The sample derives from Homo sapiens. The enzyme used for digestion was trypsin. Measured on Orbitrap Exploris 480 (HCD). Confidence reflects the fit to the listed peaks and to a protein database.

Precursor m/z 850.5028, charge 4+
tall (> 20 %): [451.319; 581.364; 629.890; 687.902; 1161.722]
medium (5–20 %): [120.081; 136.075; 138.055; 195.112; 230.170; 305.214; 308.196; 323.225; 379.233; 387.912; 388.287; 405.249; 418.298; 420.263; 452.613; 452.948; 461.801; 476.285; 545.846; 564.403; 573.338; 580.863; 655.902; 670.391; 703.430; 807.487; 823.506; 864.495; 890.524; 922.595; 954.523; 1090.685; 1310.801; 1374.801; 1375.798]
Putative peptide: [TMTpro]-K[TMTpro]GGAPAAPPPPPPPLAPPLIM[Oxidation]ENLK[TMTpro]
Confidence in the match: 90%
Elemental formula: C140[13C]21H263N31[15N]6O39S
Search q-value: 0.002
Protein match: Leiomodin-1 (LMOD1, P29536)
Residues: 527-551
Organism: Homo sapiens
Neutral mass: 3397.982 Da
Fragment matches:
m/z 581.364: b7++
m/z 1161.722: b7
m/z 687.902: y9++
m/z 451.319: y1
m/z 629.890: b8++
m/z 545.846: b6++
m/z 655.902: y9-CH4SO++
m/z 476.285: int(PPPLA)
m/z 461.801: b4++
m/z 922.595: b4
m/z 1090.685: b6
m/z 573.338: int(PPPPLA)
m/z 308.196: int(PPL)
m/z 1310.801: y9-CH4SO
m/z 305.214: cleaved tag
m/z 564.403: y2
m/z 379.233: int(PPLA)
m/z 1375.798: y9 isotope
m/z 1374.801: y9
m/z 195.112: int(PP)
m/z 405.249: int(PPPL)
m/z 807.487: y4
m/z 954.523: y5
m/z 890.524: y5-CH4SO